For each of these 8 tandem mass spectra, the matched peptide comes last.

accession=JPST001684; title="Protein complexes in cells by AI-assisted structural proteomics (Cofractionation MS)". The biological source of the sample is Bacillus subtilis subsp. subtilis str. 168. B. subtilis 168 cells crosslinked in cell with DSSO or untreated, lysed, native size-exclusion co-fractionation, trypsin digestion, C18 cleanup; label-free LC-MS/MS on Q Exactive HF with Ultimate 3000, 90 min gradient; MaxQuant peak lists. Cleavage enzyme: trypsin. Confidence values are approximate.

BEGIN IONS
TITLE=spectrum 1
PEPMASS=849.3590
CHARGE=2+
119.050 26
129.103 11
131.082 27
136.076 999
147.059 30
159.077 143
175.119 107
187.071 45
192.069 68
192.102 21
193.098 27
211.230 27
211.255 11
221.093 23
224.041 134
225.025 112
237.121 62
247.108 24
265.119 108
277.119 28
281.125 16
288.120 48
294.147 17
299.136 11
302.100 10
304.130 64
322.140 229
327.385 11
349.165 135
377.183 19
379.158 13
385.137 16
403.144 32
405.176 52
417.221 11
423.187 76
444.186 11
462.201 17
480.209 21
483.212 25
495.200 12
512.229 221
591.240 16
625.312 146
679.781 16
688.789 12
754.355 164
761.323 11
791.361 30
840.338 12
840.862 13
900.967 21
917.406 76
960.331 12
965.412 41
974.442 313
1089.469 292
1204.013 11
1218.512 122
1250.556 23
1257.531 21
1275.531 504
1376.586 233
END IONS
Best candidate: TGYTGEDGYEIYC[+71.0371]R
How sure: fairly confident, 90%
Ions assigned: immonium Y at 136.076, y10 at 1275.531, y7 at 974.442, y8 at 1089.469, y11 at 1376.586, b3 at 322.140, y3 at 512.229, y5 at 754.355, y4 at 625.312, b2 at 159.077, y2 at 349.165, y9 at 1218.512, int(YT) at 265.119, y1 at 175.119, b4 at 423.187, b3-H2O at 304.130, b4-H2O at 405.176, int(TGE) at 288.120, int(GE) at 187.071, int(TGED) at 403.144, a2 at 131.082, int(GY-CO) at 193.098, int(YT-H2O) at 247.108, int(GY) at 221.093, y10-H2O at 1257.531, b5 at 480.209, b5-H2O at 462.201, a3 at 294.147, b6-H2O at 591.240, y11-H2O²⁺ at 679.781, y3-NH3 at 495.200, y11²⁺ at 688.789, y12-H2O²⁺ at 761.323, int(GED) at 302.100

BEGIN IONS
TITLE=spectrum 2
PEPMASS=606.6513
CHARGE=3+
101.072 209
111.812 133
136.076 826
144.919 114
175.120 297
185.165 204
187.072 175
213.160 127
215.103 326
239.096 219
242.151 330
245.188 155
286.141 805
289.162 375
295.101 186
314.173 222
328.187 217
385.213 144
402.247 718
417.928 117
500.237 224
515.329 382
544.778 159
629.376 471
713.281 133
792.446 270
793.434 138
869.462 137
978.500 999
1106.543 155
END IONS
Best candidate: DGLVDVLQGEYNLLNR
How sure: confident, 99%
Ions assigned: y8 at 978.500, immonium Y at 136.076, b3 at 286.141, y3 at 402.247, y5 at 629.376, y4 at 515.329, y2 at 289.162, int(LQ) at 242.151, int(VD) at 215.103, y1 at 175.120, y6 at 792.446, b5 at 500.237, int(VDV) at 314.173, int(LVD) at 328.187, immonium Q at 101.072, int(LV-CO) at 185.165, int(GE) at 187.072, y9-H2O²⁺ at 544.778, y9 at 1106.543, b4 at 385.213, int(LV) at 213.160

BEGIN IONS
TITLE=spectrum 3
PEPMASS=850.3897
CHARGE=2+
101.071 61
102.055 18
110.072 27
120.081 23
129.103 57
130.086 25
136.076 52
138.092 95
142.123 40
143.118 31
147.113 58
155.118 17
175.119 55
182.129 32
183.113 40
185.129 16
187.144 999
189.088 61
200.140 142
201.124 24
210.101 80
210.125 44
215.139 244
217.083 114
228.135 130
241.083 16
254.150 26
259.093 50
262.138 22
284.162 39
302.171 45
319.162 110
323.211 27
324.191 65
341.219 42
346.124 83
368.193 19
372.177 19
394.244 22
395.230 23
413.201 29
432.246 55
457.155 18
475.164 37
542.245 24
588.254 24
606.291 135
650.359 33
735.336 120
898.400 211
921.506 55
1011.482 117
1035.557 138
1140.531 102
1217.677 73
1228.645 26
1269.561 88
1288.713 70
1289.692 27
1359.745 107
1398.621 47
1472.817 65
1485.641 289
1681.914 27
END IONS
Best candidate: TISEEELYEC[+71.0371]LGDK
How sure: fairly confident, 90%
Ions assigned: a2 at 187.144, y12 at 1485.641, b2 at 215.139, y7 at 898.400, y5 at 606.291, y6 at 735.336, y8 at 1011.482, int(SE) at 217.083, y3 at 319.162, y9 at 1140.531, y10 at 1269.561, int(SEE) at 346.124, int(SE-CO) at 189.088, y1 at 147.113, y1-H2O at 129.103, y4 at 432.246, immonium Y at 136.076, int(EE) at 259.093, y11 at 1398.621, b3 at 302.171, int(IS-H2O) at 183.113, b3-H2O at 284.162, int(SEEE) at 475.164, b4-H2O at 413.201, y1-NH3 at 130.086, int(IS) at 201.124, b5-H2O at 542.245, y2 at 262.138, int(EEL) at 372.177, immonium E at 102.055, int(EE-H2O) at 241.083

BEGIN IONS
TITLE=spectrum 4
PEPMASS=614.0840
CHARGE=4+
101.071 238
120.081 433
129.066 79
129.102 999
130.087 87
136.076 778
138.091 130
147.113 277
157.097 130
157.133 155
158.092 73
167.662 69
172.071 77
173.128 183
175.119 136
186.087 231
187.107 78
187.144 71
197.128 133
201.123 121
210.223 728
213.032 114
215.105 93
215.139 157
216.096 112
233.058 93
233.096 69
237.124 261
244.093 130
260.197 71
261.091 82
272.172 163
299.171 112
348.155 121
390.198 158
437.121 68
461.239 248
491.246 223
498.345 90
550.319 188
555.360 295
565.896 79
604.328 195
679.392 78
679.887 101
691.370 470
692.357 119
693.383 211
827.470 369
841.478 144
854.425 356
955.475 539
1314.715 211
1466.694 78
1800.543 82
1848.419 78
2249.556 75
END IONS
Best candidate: VRRFLEGAGLSQAITYSLTNEK
How sure: fairly confident, 90%
Ions assigned: y1-H2O at 129.102, immonium Y at 136.076, y8 at 955.475, y6 at 691.370, immonium F at 120.081, y7 at 854.425, y1 at 147.113, y4-H2O²⁺ at 237.124, immonium Q at 101.071, int(GAG) at 186.087, y4 at 491.246, b12 at 1314.715, b13²⁺ at 693.383, y5 at 604.328, b10²⁺ at 550.319, int(LS-CO) at 173.128, y3 at 390.198, int(IT) at 215.139, b7-NH3 at 841.478, int(IT-H2O) at 197.128, int(NE) at 244.093, int(LS) at 201.123, int(GAGL) at 299.171, int(SQ) at 216.096, y1-NH3 at 130.087, int(GA) at 129.066, int(IT-CO) at 187.144

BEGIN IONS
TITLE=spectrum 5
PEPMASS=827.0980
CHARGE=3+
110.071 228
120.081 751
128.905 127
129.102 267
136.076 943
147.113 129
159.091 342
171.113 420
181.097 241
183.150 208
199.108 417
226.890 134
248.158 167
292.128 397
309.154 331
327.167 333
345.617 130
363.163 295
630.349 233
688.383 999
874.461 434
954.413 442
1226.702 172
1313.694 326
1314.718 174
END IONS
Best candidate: AGYAIEYDAIVPTQLWPTLETK
How sure: fairly confident, 90%
Ions assigned: y6 at 688.383, immonium Y at 136.076, b9 at 954.413, y7 at 874.461, int(PT-CO) at 171.113, int(PT) at 199.108, b3 at 292.128, immonium W at 159.091, y11 at 1313.694, b4 at 363.163, y1-H2O at 129.102, int(PT-H2O) at 181.097, y2 at 248.158, y1 at 147.113

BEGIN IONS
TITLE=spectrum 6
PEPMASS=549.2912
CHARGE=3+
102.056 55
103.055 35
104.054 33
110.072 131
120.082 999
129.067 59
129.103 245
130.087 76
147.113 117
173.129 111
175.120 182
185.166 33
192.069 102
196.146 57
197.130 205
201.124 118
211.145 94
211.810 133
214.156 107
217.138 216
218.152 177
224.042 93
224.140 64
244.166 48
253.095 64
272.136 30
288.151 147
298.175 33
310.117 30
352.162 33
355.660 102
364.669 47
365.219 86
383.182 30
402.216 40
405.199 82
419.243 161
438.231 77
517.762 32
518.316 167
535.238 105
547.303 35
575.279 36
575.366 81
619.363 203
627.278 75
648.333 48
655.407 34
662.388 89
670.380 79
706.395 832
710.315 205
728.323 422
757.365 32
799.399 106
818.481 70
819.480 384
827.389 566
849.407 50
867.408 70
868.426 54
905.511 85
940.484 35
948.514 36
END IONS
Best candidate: DRPEETVISTVMLR
How sure: confident, 99%
Ions assigned: y6 at 706.395, b7 at 827.389, b6 at 728.323, y7 at 819.480, b6-H2O at 710.315, y5 at 619.363, y1 at 175.120, y4 at 518.316, y3 at 419.243, int(TV) at 201.124, int(TV-CO) at 173.129, a7 at 799.399, b6-H2O²⁺ at 355.660, b7-H2O²⁺ at 405.199, b5 at 627.278, immonium E at 102.056, b6²⁺ at 364.669, y3-NH3 at 402.216, b8 at 940.484, immonium M at 104.054, b3-NH3 at 352.162, b2 at 272.136

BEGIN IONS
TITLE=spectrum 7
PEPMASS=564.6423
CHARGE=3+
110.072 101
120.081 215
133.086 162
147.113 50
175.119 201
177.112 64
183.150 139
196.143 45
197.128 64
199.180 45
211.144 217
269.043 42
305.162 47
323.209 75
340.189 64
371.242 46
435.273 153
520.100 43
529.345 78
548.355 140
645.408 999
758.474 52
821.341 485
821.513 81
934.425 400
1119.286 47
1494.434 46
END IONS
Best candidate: GERTDFDLLPLIFR
How sure: fairly confident, 90%
Ions assigned: y5 at 645.408, b7 at 821.341, b8 at 934.425, int(LP) at 211.144, immonium F at 120.081, y1 at 175.119, y3 at 435.273, y4 at 548.355, int(LP-CO) at 183.150, y5²⁺ at 323.209, y2-NH3 at 305.162

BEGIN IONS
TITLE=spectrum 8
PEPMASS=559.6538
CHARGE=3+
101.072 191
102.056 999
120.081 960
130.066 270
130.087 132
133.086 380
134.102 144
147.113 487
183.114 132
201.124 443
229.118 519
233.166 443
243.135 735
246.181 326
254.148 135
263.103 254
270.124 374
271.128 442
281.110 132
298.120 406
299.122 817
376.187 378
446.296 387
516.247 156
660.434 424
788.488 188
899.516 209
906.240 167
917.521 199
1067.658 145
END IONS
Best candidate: LDFLSALEQTISLVK
How sure: confident, 99%
Ions assigned: immonium E at 102.056, immonium F at 120.081, int(LE) at 243.135, b2 at 229.118, y1 at 147.113, a2 at 201.124, y6 at 660.434, y4 at 446.296, b3 at 376.187, y2 at 246.181, int(DF) at 263.103, y8-H2O at 899.516, y8 at 917.521, immonium Q at 101.072, y7 at 788.488, y1-NH3 at 130.087